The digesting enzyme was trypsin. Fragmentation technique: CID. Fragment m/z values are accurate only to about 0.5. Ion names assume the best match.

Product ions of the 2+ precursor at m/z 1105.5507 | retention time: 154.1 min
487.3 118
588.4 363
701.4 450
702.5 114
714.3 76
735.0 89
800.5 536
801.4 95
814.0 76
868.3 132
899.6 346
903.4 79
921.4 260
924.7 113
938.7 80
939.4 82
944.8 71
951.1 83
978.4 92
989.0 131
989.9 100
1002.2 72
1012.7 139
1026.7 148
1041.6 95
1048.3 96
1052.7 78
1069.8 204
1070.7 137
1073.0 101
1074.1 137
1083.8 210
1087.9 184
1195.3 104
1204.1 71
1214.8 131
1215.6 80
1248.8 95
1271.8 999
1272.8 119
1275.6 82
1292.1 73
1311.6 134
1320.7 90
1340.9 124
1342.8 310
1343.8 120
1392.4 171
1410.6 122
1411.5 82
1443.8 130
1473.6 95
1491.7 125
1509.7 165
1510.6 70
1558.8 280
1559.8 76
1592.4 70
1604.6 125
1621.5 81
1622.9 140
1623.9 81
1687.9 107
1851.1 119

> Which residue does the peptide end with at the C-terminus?
Arginine, symbol R.

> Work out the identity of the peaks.
487.3  y(5)
588.4  y(6)
701.4  y(7)
800.5  y(8)
899.6  y(9)
1012.7  y(10)
1214.8  y(12)
1271.8  y(13)
1342.8  y(14)
1443.8  y(15)
1558.8  y(16)
1687.9  y(17)
1851.1  y(18)
1026.7  y(20)^2
868.3  b(8)
939.4  b(9)
1311.6  b(13)
1410.6  b(14)
1509.7  b(15)
1622.9  b(16)
921.4  b(9)-H2O
978.4  b(10)-H2O
1491.7  b(15)-H2O
702.5  y(7) iso1
801.4  y(8) iso1
1215.6  y(12) iso1
1272.8  y(13) iso1
1343.8  y(14) iso1
1411.5  b(14) iso1
1510.6  b(15) iso1
1559.8  y(16) iso1
1623.9  b(16) iso1

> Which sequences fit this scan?
1) GTSNYEDTAGSDIVVITAGIAR | 0.99

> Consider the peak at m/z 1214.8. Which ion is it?
The signal at m/z 1214.8 is annotated y(12): the last 12 residues (SDIVVITAGIAR), charge 1+.

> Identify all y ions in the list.
y5, y6, y7, y8, y9, y10, y12, y13, y14, y15, y16, y17, y18 and y20.